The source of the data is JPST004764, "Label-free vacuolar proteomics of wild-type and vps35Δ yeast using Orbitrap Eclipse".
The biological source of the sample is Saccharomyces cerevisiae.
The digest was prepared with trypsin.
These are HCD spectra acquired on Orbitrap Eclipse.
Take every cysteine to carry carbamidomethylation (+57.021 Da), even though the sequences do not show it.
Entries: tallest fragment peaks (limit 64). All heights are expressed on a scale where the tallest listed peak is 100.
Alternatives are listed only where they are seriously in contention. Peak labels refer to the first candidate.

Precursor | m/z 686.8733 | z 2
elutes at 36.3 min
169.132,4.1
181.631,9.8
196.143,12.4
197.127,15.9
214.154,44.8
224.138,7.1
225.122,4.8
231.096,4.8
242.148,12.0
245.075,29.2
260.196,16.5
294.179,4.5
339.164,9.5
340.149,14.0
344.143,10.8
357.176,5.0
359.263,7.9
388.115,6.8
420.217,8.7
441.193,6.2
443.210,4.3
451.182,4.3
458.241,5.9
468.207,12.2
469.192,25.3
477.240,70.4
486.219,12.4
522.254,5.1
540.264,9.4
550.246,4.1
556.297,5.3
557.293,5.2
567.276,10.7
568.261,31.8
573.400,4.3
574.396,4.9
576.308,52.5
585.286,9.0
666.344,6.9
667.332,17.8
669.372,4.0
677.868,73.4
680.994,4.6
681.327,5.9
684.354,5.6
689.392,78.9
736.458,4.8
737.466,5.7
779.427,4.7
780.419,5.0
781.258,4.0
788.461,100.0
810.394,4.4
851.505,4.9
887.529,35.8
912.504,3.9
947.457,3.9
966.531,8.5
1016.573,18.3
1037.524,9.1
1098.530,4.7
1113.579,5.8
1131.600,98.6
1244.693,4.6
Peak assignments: 420.217: y4 | 477.240: y5 +G | 576.308: y6 +V | 689.392: y7 +L | 788.461: y8 +V | 887.529: y9 +V | 1016.573: y10 +E | 1131.600: y11 +D | 242.148: b2 +QI | 357.176: b3 +D | 486.219: b4 +E | 585.286: b5 +V | 684.354: b6 +V | 1113.579: y11-18 | 557.293: y11-18(2+) | 224.138: b2-18 | 225.122: b2-17 | 339.164: b3-18 | 340.149: b3-17 | 468.207: b4-18 | 469.192: b4-17 | 567.276: b5-18 | 568.261: b5-17 | 666.344: b6-18 | 667.332: b6-17 | 779.427: b7-18 | 780.419: b7-17 | 214.154: a2 | 677.868: precursor-18(2+) | 245.075: internal DE | 344.143: internal DEV | 443.210: internal DEVV
Rank 1: QIDEVVLVGGSTR, near certain
Theoretical neutral mass: 1371.7358 Da
Precursor error: -2.7 ppm
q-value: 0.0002
Measured neutral mass: 1371.732 Da
Specificity: one end was not made by the enzyme